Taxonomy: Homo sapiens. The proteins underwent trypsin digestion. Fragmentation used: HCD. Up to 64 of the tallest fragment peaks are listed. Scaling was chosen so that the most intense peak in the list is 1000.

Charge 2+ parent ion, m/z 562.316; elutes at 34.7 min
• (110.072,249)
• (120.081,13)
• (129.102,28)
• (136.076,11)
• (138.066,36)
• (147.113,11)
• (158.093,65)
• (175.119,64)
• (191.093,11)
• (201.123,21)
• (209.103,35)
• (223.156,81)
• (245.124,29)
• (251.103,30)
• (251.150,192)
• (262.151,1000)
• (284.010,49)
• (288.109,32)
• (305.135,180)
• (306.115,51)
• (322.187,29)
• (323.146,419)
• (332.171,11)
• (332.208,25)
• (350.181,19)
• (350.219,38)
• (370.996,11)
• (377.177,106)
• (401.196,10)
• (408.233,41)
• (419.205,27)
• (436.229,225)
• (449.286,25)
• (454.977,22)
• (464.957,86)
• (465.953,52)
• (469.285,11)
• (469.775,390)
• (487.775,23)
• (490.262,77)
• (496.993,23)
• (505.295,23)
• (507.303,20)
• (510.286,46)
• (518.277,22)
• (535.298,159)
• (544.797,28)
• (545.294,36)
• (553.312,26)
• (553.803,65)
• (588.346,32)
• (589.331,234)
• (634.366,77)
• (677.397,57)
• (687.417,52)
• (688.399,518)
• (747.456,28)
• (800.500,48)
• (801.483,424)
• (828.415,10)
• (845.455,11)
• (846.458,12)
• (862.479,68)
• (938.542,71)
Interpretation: NAHLVVIN[+0.9840]SR (prob. 0.99)
PTMs: deamidation on N8 | Elemental formula: C48H82N16O15 | Share of listed intensity explained: 85% | Protein: C-type lectin domain family 10 member A (CLEC10A, Q8IUN9) | Protein positions: 213-222 | Precursor neutral mass: 1122.617 Da | Stretches of unproven order: none
Peak identities:
y1: 175.119
y2: 262.151
y3: 377.177
y4: 490.262
y5: 589.331
y6: 688.399
y7: 801.483
y8: 938.542
y8^2+: 469.775
y9^2+: 505.295
b3: 323.146
b4: 436.229
b5: 535.298
b6: 634.366
b7: 747.456
b8: 862.479
y2-NH3: 245.124
b3-H2O: 305.135
b4-NH3: 419.205
b5-NH3: 518.277
b8-NH3: 845.455
a2: 158.093
a4: 408.233
a5: 507.303
precursor-H2O^2+: 553.312
precursor-NH3^2+: 553.803
int AH: 209.103
int HL-CO: 223.156
int HL: 251.150
int AHL: 322.187
int HLV: 350.219
int HLVV: 449.286
Imm-H: 110.072